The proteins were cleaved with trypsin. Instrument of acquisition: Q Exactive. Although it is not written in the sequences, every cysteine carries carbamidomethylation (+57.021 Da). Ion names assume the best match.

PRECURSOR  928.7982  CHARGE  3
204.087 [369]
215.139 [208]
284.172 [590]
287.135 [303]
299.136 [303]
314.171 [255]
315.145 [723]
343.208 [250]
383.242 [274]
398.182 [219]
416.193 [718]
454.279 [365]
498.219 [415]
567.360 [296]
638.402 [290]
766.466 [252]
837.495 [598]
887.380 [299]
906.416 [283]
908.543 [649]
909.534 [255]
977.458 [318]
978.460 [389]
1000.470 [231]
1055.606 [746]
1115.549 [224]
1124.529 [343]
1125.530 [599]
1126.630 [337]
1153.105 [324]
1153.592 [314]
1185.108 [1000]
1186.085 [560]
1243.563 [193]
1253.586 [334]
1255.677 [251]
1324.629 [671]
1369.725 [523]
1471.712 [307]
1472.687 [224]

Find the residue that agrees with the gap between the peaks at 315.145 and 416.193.
The two peaks differ by 101.048; this matches threonine (T), residue mass 101.048.

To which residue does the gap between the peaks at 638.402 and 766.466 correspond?
The residue matching the gap of 128.064 is glutamine (Q), residue mass 128.059.

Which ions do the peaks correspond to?
- 284.172: y2
- 383.242: y3
- 454.279: y4
- 567.360: y5
- 638.402: y6
- 766.466: y7
- 837.495: y8
- 908.543: y9
- 1055.606: y10
- 1126.630: y11
- 1255.677: y12
- 1369.725: y13
- 1185.108: y22++
- 315.145: b3
- 416.193: b4
- 1153.105: y22-CH4SO++
- 398.182: b4-H2O
- 498.219: int. PGDLD

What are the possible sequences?
AGWTPGDLDLM[Oxidation]EINEAFAAQALAVHK (high)
Probably co-isolated: ELAAFAQFASDLDEATR, charge 2, m/z 927.95; its peaks: b3 314.171, y8 906.416, y9 977.458, y10 1124.529